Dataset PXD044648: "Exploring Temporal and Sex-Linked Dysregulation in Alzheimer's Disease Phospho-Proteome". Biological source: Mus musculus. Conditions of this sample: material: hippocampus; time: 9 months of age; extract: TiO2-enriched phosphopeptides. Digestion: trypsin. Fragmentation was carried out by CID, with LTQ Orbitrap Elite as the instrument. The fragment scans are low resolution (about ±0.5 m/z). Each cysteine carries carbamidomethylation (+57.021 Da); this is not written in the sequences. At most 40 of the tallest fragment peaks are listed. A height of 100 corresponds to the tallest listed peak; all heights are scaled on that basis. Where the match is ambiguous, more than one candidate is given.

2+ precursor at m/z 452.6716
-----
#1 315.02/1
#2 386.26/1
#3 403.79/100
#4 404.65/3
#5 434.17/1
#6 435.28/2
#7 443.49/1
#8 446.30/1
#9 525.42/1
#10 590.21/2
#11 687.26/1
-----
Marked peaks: 403.79 = prec-H3PO4++, 590.21 = y5
Leading candidate: M[+15.9949]S[+79.9663]RSGDR [0.90]
Precursor mass error: +1.8 ppm
Explained intensity: 88%
Bond coverage: 1 of 6
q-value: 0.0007
Species: Mus musculus
Observed mass: 903.329 Da